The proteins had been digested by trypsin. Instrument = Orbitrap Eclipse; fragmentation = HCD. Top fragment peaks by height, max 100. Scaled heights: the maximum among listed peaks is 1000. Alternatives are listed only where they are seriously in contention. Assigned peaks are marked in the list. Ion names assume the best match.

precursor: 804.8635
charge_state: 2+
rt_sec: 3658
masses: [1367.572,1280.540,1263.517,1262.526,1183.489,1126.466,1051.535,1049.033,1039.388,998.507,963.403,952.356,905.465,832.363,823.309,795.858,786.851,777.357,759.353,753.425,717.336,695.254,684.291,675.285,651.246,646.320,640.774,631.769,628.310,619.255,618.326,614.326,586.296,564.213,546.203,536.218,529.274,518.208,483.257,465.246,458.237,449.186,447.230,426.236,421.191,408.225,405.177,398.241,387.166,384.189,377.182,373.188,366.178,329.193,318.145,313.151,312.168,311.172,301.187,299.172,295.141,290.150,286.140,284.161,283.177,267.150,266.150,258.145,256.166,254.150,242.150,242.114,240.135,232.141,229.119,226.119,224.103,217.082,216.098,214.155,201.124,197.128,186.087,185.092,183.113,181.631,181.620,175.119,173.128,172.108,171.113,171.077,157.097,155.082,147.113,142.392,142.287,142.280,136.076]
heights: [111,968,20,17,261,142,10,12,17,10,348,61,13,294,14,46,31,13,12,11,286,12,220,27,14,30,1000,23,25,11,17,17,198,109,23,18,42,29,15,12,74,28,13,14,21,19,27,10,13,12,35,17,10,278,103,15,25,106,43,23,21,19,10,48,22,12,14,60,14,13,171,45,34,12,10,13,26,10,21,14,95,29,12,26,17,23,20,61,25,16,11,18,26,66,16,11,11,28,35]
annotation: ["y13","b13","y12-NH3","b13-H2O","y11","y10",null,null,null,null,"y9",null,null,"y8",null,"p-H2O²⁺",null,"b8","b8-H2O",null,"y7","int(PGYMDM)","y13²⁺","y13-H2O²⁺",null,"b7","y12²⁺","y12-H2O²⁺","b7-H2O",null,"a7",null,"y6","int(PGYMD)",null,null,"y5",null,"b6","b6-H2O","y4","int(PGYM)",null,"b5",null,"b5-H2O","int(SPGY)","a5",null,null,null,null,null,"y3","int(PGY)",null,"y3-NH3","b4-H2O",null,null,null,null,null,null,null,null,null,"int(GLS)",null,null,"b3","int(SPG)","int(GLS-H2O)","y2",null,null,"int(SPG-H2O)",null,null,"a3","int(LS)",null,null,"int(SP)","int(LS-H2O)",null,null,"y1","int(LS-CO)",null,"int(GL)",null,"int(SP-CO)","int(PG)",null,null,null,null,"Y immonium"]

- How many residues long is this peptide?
  Its length is 16 residues.

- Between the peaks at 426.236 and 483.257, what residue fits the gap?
  The step is 57.021; glycine (G) has residue mass 57.021 and matches it.

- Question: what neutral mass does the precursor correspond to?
  In daltons, 1607.712, from (m/z − 1.00728) × 2.

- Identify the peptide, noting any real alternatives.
  AGLSPGYMDMGAEPGR
Probability: 0.99

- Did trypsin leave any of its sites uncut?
  None present.

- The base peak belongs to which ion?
  m/z 640.774 is identified as y12²⁺, representing the last 12 residues (PGYMDMGAEPGR), charge 2+.